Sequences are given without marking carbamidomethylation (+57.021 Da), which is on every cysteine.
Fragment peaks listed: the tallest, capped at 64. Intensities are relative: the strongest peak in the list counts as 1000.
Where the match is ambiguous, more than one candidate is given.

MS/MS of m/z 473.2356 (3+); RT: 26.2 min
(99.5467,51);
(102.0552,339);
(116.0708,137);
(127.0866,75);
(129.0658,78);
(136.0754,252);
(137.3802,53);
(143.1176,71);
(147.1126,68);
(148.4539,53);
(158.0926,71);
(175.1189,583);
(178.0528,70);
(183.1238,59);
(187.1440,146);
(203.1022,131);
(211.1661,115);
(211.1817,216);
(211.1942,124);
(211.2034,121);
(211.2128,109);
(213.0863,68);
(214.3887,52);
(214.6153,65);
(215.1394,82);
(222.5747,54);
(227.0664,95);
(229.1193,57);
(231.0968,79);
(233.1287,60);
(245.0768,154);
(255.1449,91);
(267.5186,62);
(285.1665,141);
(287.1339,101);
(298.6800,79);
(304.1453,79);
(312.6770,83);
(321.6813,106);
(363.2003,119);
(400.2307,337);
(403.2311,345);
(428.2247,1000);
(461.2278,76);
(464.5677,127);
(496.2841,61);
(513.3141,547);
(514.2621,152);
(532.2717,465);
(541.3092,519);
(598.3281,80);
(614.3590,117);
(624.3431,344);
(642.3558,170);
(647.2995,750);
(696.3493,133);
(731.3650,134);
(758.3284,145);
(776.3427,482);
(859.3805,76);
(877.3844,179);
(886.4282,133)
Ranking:
#1 RAGE[Methyl]LTEDEVER: very likely, 85%
Modified residues: methylation on E4 | Elemental formula: C57H96N18O24 | Bond coverage: 8 of 11 | From protein: Small ribosomal subunit protein uS13 (RPS18, P62269) | Protein's organism: Homo sapiens | Observed mass: 1416.685 Da | Order taken from the database: R1-G3, V10-E11
Labelled peaks:
m/z 102.0552: imm. E
m/z 129.0658: internal AG
m/z 158.0926: y1-17
m/z 175.1189: y1
m/z 187.1440: internal LT-28
m/z 203.1022: internal TE-28
m/z 213.0863: internal TE-18
m/z 214.6153: b4^2+
m/z 215.1394: internal LT
m/z 227.0664: internal ED-18
m/z 229.1193: internal EV
m/z 231.0968: internal TE
m/z 245.0768: internal ED
m/z 285.1665: b3
m/z 287.1339: y2-17
m/z 312.6770: b6-18^2+
m/z 321.6813: b6^2+
m/z 400.2307: a4
m/z 403.2311: y3
m/z 428.2247: b4
m/z 513.3141: a5
m/z 514.2621: y4-18
m/z 532.2717: y4
m/z 541.3092: b5
m/z 614.3590: a6
m/z 624.3431: b6-18
m/z 642.3558: b6
m/z 647.2995: y5
m/z 758.3284: y6-18
m/z 776.3427: y6
m/z 859.3805: y7-18
m/z 877.3844: y7
m/z 886.4282: b8

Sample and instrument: This sample is of Homo sapiens origin. Proteolytic enzyme: trypsin. Tandem mass spectra were obtained on Q Exactive HF by means of HCD fragmentation.